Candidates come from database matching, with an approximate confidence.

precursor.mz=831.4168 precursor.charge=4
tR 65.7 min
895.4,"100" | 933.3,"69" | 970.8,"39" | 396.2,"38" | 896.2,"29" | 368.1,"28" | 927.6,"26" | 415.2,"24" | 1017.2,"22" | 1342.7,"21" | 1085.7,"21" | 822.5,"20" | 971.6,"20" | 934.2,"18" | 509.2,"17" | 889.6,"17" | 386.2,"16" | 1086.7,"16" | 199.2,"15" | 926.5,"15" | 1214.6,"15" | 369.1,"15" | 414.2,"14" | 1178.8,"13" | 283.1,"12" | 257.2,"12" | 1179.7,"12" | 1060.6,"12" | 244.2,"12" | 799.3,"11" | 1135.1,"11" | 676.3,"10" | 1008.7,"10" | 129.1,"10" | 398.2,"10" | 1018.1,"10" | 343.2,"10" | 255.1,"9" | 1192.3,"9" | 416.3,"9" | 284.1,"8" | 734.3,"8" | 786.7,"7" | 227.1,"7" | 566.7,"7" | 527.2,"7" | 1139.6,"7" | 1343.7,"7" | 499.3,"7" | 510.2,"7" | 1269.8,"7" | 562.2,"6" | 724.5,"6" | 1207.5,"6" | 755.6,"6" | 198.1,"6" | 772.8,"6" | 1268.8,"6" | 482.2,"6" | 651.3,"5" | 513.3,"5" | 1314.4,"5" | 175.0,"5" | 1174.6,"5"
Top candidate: EGGGLLIGAQAWHWSYSNKQNVLHNFPGNK - 99%
PTMs: none; Chemical formula: C151H220N44O42; Theoretical neutral mass: 3321.6432 Da; Matched intensity: 52%; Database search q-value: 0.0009; Source protein: TRPM8 channel-associated factor homolog (LOC108711268, A0A1L8GZZ1); Organism: Xenopus laevis
Interpreted peaks: y1-H2O 129.1; b3 244.2; b4-H2O 283.1; a5 386.2; b5-H2O 396.2; y4-NH3 398.2; b5 414.2; y4 415.2; y4 13C 416.3; a6 499.3; b6-H2O 509.2; b6-H2O 13C 510.2; y9²⁺ 513.3; b6 527.2; y5 562.2; y6 676.3; y13²⁺ 755.6; y23³⁺ 895.4; y8 926.5; y24³⁺ 933.3; y25³⁺ 970.8; y17²⁺ 1017.2; y18²⁺ 1085.7; y10 1139.6; y19²⁺ 1178.8

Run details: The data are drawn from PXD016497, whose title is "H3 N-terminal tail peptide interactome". The sample is from Xenopus laevis. Recorded for this sample: material: egg extract; extract: biotinylated H3.3 N-terminal tail peptide pull-down, streptavidin beads. Protease for the digest: trypsin. Instrument: Orbitrap Fusion (fragmentation by HCD). Fragment masses are of low resolution, good to about 0.5 m/z.